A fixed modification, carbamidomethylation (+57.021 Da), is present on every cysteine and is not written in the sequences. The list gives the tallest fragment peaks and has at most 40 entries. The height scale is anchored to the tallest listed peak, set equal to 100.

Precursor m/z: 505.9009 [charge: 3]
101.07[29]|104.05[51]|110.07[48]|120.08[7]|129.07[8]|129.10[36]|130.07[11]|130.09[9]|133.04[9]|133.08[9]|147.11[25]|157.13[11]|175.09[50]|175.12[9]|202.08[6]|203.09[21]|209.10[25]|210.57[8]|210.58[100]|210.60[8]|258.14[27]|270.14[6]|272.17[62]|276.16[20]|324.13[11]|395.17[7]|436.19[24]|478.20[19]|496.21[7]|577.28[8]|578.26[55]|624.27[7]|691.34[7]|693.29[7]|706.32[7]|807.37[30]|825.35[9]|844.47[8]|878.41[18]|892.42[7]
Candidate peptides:
#1 AHDATQSNLAACEK (prob. 99%)
Elemental formula: C60H98N20O24S; Monoisotopic mass: 1514.6784 Da; Matched intensity: 48%; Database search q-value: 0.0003; Precursor neutral mass: 1514.681 Da; Residues the ladder does not order: A1-H2, S7-N8
Fragment assignments: 101.07 [imm Q]; 110.07 [imm H]; 129.10 [y1-H2O]; 130.07 [y2-NH3^2+]; 130.09 [y1-NH3]; 133.04 [imm C(cam)]; 147.11 [y1]; 209.10 [b2]; 258.14 [y2-H2O]; 276.16 [y2]; 324.13 [b3]; 395.17 [b4]; 436.19 [y3]; 478.20 [b5-H2O]; 496.21 [b5]; 578.26 [y5]; 624.27 [b6]; 691.34 [y6]; 693.29 [b7-H2O]; 825.35 [b8]; 892.42 [y8]

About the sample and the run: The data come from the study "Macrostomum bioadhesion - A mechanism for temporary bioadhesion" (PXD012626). Source organism: Macrostomum lignano. Proteolysis was carried out with trypsin. Instrument used: Q Exactive. Fragmentation used: HCD.